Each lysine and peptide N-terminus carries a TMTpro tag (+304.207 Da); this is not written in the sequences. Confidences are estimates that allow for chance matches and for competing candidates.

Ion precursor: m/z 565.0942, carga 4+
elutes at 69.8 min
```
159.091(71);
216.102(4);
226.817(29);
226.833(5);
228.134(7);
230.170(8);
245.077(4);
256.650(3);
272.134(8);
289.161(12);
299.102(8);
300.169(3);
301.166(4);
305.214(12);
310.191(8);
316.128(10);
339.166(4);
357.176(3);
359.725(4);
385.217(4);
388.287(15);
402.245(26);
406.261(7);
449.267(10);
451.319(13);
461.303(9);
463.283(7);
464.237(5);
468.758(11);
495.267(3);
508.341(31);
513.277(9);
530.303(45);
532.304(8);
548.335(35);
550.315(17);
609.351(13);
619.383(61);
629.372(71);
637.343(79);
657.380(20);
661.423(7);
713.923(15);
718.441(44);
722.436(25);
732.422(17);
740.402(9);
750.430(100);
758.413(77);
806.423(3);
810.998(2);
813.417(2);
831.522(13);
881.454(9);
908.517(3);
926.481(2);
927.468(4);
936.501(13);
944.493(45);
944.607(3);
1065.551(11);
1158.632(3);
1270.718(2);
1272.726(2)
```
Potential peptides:
1. GSVAVLIKDEEGK: almost certain
Mods: only the fixed ones
Molecular formula: C82[13C]21H176N18[15N]6O30
Bond coverage: 9 of 12
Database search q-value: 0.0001
Precursor neutral mass: 2256.348 Da
Stretches of unproven order: G1-S2, A4-V5, D9-E10
Fragment ions: 718.441 b5+ | 548.335 b3+ | 508.341 y2+ | 657.380 y6++ | 713.923 y7++ | 831.522 b6+ | 451.319 y1+ | 305.214 intact tag | 449.267 b2+ | 881.454 y5+ | 310.191 y3-H2O++ | 661.423 IKD internal | 806.423 KDEE internal | 944.607 b7+ | 810.998 b10++

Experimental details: Digestion: trypsin. Spectra were acquired on Orbitrap Fusion Lumos.